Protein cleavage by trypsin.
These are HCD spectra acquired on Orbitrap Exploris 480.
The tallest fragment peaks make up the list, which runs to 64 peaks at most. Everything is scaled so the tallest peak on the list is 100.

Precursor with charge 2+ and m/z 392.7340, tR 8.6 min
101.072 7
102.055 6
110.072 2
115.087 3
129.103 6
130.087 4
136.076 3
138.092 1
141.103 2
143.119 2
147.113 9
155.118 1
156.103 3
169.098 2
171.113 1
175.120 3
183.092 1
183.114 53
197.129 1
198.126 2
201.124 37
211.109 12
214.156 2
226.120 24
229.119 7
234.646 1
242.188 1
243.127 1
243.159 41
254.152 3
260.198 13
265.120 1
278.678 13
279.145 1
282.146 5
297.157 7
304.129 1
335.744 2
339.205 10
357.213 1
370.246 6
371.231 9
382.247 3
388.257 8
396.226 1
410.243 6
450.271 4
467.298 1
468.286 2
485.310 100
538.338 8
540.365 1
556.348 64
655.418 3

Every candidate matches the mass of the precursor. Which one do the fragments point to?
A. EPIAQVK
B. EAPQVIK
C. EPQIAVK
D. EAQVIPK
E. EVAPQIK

E, i.e. EVAPQIK.

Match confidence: 99%
Peak labels:
y1 147.113
y2 260.198
y3 388.257
y4 485.310
y4^2 243.159
y5 556.348
y5^2 278.678
y6 655.418
b2 229.119
y1-18 129.103
y1-17 130.087
y2-18 242.188
y3-18 370.246
y3-17 371.231
y4-18 467.298
y4-17 468.286
y4-17^2 234.646
b2-18 211.109
b3-18 282.146
a1 102.055
a2 201.124
internal AP-28 141.103
internal VA-28 143.119
internal AP 169.098
internal VA 171.113
internal PQ-28 198.126
internal PQ 226.120
internal APQ 297.157
internal PQI 339.205
internal VAPQ 396.226
internal APQI 410.243
imm. Q 101.072